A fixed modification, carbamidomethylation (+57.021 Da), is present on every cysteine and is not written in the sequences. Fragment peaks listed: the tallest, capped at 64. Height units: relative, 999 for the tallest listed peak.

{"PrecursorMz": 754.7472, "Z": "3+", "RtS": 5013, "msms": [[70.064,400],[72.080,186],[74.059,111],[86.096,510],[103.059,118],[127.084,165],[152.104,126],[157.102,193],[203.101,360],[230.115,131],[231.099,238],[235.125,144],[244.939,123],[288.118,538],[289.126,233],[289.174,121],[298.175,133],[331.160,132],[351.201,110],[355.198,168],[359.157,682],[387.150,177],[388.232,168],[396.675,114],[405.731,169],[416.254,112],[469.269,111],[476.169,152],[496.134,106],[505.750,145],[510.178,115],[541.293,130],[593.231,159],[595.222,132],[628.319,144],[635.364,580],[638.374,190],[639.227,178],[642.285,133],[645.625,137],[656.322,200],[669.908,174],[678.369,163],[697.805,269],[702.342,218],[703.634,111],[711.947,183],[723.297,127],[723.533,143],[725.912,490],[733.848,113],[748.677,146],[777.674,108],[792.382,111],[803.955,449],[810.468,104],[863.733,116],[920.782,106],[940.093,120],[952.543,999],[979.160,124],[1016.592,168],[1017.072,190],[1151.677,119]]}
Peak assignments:
immonium P: 70.064
immonium V: 72.080
a1: 74.059
immonium L/I: 86.096
a2: 203.101
b2: 231.099
b3: 288.118
int PTV: 298.175
a4: 331.160
int PTVG: 355.198
b4: 359.157
y4: 388.232
y8++: 405.731
y6: 638.374
b7: 656.322
y16++: 725.912
y18++: 803.955
y8: 810.468
y21++: 952.543
Leading candidate: TEGAPTVGVGGVSLGGITALHVGGR
Est. probability: 0.90
Calculated monoisotopic mass: 2261.2128 Da | Mass error: +3.1 ppm | Intensity explained: 47% | Cleavages seen: 8 of 24

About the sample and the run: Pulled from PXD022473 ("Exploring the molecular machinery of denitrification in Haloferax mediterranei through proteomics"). The sample analysed here came from Haloferax mediterranei ATCC 33500. The sample: strain: R-4 (ATCC 33500); material: membrane fraction (detergent micelles); genotype: wild type; treatment: anaerobic with 50 mM nitrate (denitrifying); time: 6 days anaerobic incubation; medium: 20% salt water with 0.5% yeast extract; extract: Triton X-100 solubilised membrane proteins; method: reversed-phase peptide LC, positive ESI QTOF, Auto MS/MS. Digested with trypsin. Fragmentation technique: CID.